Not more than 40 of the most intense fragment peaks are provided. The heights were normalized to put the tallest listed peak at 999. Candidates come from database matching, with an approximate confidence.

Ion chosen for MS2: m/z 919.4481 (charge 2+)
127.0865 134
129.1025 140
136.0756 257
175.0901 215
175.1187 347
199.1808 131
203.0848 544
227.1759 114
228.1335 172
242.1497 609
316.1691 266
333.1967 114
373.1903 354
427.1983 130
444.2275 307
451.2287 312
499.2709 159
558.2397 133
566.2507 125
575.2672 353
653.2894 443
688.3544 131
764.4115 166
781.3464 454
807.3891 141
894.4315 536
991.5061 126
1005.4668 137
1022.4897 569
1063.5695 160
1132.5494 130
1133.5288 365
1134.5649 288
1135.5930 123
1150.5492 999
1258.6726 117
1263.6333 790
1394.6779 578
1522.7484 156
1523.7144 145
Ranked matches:
1) AMLQMIQQLQSDFER (firm)
Chemical formula: C78H128N22O25S2
Calculated mass: 1836.8862 Da
Share of listed intensity explained: 75%
Stretches of unproven order: A1-M2, S11-D12, F13-E14
Fragment matches: 175.0901 a2; 175.1187 y1; 203.0848 b2; 242.1497 int. LQ; 316.1691 b3; 373.1903 int. MLQ; 427.1983 b4-NH3; 444.2275 b4; 451.2287 y3; 558.2397 b5-NH3; 575.2672 b5; 653.2894 y5; 688.3544 b6; 781.3464 y6; 894.4315 y7; 1005.4668 y8-NH3; 1022.4897 y8; 1133.5288 y9-NH3; 1150.5492 y9; 1263.6333 y10; 1394.6779 y11

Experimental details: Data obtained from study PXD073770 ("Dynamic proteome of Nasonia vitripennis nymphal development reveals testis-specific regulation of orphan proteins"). Species of origin: Nasonia vitripennis. Cleavage enzyme: trypsin. Run on Q Exactive HF.